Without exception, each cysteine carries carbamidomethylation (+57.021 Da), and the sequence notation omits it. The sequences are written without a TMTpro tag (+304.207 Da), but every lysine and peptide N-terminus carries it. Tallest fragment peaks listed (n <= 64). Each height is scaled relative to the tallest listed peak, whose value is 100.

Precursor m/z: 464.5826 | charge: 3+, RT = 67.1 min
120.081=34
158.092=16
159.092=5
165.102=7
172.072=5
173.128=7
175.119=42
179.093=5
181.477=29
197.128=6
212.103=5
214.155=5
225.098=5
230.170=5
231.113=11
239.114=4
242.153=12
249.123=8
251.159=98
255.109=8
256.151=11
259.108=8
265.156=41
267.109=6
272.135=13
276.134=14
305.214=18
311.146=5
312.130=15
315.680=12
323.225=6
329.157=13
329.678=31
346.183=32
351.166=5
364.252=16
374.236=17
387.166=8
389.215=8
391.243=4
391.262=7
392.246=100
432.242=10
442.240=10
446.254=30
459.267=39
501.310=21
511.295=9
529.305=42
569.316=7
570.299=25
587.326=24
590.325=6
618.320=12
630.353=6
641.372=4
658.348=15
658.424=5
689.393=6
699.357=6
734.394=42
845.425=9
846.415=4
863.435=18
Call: SHEFQLGNR, probability 0.99
Modifications: only the fixed ones | Chemical formula: C54[13C]7H95N17[15N]2O18 | Theoretical neutral mass: 1390.7278 Da | Matched intensity: 63% | Bonds covered: 7 of 8 | Precursor neutral mass: 1390.726 Da | Order taken from the database: G7-N8
Assigned peaks: 120.08 -> immonium F | 158.09 -> y1-NH3+ | 172.07 -> int. GN | 175.12 -> y1+ | 239.11 -> int. HE-CO | 256.15 -> b2-H2O++ | 265.16 -> b2++ | 267.11 -> int. HE | 272.14 -> y2-NH3+ | 276.13 -> int. FQ | 305.21 -> intact tag | 329.16 -> y3-NH3+ | 329.68 -> b3++ | 346.18 -> y3+ | 364.25 -> a1+ | 389.22 -> int. FQL | 392.25 -> b1+ | 442.24 -> y4-NH3+ | 459.27 -> y4+ | 501.31 -> a2+ | 511.30 -> b2-H2O+ | 529.31 -> b2+ | 570.30 -> y5-NH3+ | 587.33 -> y5+ | 630.35 -> a3+ | 658.35 -> b3+ | 734.39 -> y6+ | 845.43 -> y7-H2O+ | 846.42 -> y7-NH3+ | 863.44 -> y7+

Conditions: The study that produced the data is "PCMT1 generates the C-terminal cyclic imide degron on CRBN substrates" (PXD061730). The study's record names Homo sapiens and Mus musculus. Recorded for this sample: run type: fraction series; material: hippocampus; tmt channels: wild type and Crbn knockout mice (4 each); fraction: 4. Cleaved with trypsin. Run on Orbitrap Eclipse, fragmented with HCD.